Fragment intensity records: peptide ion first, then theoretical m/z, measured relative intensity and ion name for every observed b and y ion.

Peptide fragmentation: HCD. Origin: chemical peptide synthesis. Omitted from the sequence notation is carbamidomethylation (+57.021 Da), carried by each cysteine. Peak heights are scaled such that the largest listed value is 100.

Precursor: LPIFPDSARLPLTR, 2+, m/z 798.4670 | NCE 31
175.119 58 y(1)
211.144 58 b(2)
276.167 5 y(2)
324.228 33 b(3)
457.283 100 y(8)²⁺
471.297 31 b(4)
486.303 20 y(4)
563.322 35 y(10)²⁺
568.349 2 b(5)
599.388 12 y(5)
604.345 2 b(11)²⁺
636.857 37 y(11)²⁺
683.376 22 b(6)
693.399 20 y(12)²⁺
711.411 3 b(13)²⁺
741.925 60 y(13)²⁺
770.408 2 b(7)
826.526 3 y(7)
913.558 30 y(8)
997.547 8 b(9)
1110.631 7 b(10)
1125.637 25 y(10)
1207.683 2 b(11)
1272.706 8 y(11)
1320.767 3 b(12)
1385.790 4 y(12)
1421.815 18 b(13)

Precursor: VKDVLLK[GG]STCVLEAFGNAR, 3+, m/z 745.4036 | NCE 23
175.119 11 y(1)
228.171 10 b(2)
343.198 7 b(3)
360.199 6 y(3)
417.220 38 y(4)
439.230 7 y(8)²⁺
442.266 12 b(4)
549.830 7 b(9)²⁺
555.350 20 b(5)
564.289 58 y(5)
568.779 5 y(10)²⁺
619.303 8 y(11)²⁺
629.845 18 b(10)²⁺
635.326 64 y(6)
662.819 10 y(12)²⁺
668.434 39 b(6)
679.379 50 b(11)²⁺
735.921 69 b(12)²⁺
764.369 100 y(7)
783.888 32 y(13)²⁺
800.442 53 b(13)²⁺
835.961 49 b(14)²⁺
840.430 20 y(14)²⁺
877.453 78 y(8)
896.972 19 y(15)²⁺
909.495 30 b(15)²⁺
910.572 16 b(7)
946.507 14 y(16)²⁺
976.521 17 y(9)
1004.020 28 y(17)²⁺
1136.552 17 y(10)
1237.599 9 y(11)

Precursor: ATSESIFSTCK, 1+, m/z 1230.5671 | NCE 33
147.113 4 y(1)
173.092 3 b(2)
307.143 39 y(2)
389.167 9 b(4)
408.191 36 y(3)
476.199 18 b(5)
495.223 75 y(4)
589.283 12 b(6)
642.292 100 y(5)
736.351 5 b(7)
755.376 24 y(6)
842.408 27 y(7)
971.450 9 y(8)
1058.482 12 y(9)

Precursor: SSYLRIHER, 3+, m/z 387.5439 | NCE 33
175.071 9 b(2)
175.119 31 y(1)
221.114 2 y(3)²⁺
277.656 1 y(4)²⁺
304.162 7 y(2)
355.706 10 y(5)²⁺
412.248 50 y(6)²⁺
441.220 11 y(3)
493.780 100 y(7)²⁺
537.296 84 y(8)²⁺
554.305 14 y(4)
607.320 2 b(5)